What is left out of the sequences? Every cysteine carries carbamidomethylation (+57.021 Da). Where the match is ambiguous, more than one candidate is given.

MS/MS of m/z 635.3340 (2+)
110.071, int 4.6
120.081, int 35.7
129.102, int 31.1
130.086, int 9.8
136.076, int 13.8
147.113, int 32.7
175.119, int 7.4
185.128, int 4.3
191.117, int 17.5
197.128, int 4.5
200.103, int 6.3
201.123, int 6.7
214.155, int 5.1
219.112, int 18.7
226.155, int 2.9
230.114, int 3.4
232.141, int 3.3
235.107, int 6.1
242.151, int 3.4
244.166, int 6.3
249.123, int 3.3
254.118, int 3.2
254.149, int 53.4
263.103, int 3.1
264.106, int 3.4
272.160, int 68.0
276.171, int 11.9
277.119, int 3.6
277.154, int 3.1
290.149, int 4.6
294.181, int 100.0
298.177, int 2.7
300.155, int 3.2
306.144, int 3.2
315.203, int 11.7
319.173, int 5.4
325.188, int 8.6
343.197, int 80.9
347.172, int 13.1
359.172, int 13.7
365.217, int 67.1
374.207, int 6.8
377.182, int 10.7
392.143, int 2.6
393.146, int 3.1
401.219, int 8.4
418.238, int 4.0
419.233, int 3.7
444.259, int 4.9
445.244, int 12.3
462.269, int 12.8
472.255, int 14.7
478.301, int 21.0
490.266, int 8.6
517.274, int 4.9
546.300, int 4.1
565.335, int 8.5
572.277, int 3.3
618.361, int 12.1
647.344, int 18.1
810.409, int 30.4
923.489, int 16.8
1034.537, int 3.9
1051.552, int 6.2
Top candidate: FAQLYTQVSGR
Estimated confidence: high
Mods: none
Formula: C57H88N16O17
Backbone bonds with an ion: 9 of 10
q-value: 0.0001
Observed mass: 1268.653 Da
Ions assigned: 120.081 is Imm-F, 136.076 is Imm-Y, 175.119 is y1, 191.117 is a2, 219.112 is b2, 232.141 is y2, 319.173 is y3, 347.172 is b3, 401.219 is y4-NH3, 418.238 is y4, 517.274 is y9-H2O(2+), 546.300 is y5, 647.344 is y6, 810.409 is y7, 923.489 is y8, 1034.537 is y9-NH3, 1051.552 is y9

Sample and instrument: The protease here was trypsin. Peptides were fragmented with HCD and the spectra were recorded on Q Exactive.